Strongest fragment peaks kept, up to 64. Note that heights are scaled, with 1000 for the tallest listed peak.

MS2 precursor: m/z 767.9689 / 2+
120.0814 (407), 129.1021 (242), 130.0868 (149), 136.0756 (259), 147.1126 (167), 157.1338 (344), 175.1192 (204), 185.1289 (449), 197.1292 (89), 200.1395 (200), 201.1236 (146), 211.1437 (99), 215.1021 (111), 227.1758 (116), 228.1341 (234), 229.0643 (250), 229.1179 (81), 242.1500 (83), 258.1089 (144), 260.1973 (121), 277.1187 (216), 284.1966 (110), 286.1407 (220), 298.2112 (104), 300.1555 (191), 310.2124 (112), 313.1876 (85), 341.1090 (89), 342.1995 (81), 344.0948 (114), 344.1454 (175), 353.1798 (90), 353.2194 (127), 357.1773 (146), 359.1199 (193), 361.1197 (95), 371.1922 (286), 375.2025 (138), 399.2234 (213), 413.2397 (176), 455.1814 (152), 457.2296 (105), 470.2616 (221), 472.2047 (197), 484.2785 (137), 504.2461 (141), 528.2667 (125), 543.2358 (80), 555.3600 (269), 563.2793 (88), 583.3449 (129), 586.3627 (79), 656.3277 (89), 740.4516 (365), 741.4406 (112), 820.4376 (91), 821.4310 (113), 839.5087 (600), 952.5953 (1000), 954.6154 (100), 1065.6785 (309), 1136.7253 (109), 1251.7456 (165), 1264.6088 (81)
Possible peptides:
1. ALVDAIIVNAPIAVR - 99%
Mods: none | Elemental formula: C70H123N19O19 | Intensity explained: 42% | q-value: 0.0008 | Measured neutral mass: 1533.923 Da | Order not fixed by the main ion series: A1-L2, V8-A10, P11-V14
Interpreted peaks: y1 175.1192, y5 555.3600, y8 839.5087, y9 952.5953, y10 1065.6785, y11 1136.7253, y12 1251.7456, b2 185.1289, b3 284.1966, b4 399.2234, b5 470.2616, b6 583.3449, a2 157.1338, internal VDA 286.1407, internal AII 298.2112, internal DAI 300.1555, internal APIA 353.2194, internal DAII 413.2397

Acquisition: Conditions of this sample: organism: Clostridium kluyveri-dominated enrichment culture; material: cell pellet; medium: mineral medium. Protease for the digest: trypsin. Tandem mass spectra were obtained on Q Exactive by means of HCD fragmentation.